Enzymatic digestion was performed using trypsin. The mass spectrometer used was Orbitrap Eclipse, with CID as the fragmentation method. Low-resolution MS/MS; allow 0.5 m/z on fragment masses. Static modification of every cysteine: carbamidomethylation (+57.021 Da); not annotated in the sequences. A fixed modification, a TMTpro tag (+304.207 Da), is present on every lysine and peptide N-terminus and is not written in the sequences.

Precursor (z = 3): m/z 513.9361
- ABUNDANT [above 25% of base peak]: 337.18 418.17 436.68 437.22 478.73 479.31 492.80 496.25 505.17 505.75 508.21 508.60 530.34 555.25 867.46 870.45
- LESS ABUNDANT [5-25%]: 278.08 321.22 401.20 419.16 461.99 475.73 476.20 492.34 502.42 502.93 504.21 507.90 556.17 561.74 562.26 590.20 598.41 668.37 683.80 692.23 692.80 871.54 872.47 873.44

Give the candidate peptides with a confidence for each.
NNGPNALHGGER (confidence 0.99)

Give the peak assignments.
278.08: y5(2+)
401.20: y4-NH3 or b5(2+)
418.17: y4
436.68: b6(2+)
476.20: y9(2+)
504.21: y10(2+)
505.17: a2
508.21: parent-H2O(3+)
555.25: y5
561.74: b8(2+) or y11(2+)
590.20: b3 or b9(2+)
668.37: y6
683.80: b11(2+)
872.47: b6

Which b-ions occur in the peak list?
b6 and b11.